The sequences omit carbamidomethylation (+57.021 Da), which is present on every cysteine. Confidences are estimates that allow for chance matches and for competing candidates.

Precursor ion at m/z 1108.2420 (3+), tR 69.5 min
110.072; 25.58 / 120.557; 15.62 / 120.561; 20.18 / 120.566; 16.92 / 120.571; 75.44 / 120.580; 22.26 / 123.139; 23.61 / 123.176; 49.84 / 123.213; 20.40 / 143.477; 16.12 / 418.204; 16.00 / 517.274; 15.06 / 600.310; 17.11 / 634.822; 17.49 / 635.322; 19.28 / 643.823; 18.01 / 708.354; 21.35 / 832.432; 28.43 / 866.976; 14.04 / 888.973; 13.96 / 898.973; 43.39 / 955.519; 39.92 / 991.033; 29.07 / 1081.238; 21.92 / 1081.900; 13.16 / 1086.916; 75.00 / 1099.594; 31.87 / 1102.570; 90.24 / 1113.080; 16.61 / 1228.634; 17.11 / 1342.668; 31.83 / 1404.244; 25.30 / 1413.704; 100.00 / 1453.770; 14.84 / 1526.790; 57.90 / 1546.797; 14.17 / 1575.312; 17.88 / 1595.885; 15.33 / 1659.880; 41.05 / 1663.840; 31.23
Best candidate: no reliable match
Observed mass: 3321.704 Da

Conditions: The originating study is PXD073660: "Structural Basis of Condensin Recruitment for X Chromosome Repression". Species: Caenorhabditis elegans. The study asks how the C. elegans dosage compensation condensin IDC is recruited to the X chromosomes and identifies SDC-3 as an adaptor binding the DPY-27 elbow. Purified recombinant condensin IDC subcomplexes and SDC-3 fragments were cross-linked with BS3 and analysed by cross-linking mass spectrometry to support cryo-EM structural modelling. Conditions of this sample: treatment: BS3 cross-linking; dose: 0.5 mM BS3; extract: in-gel trypsin digest of cross-linked bands. Proteolysis was carried out with trypsin. Analysis was carried out on Orbitrap Ascend.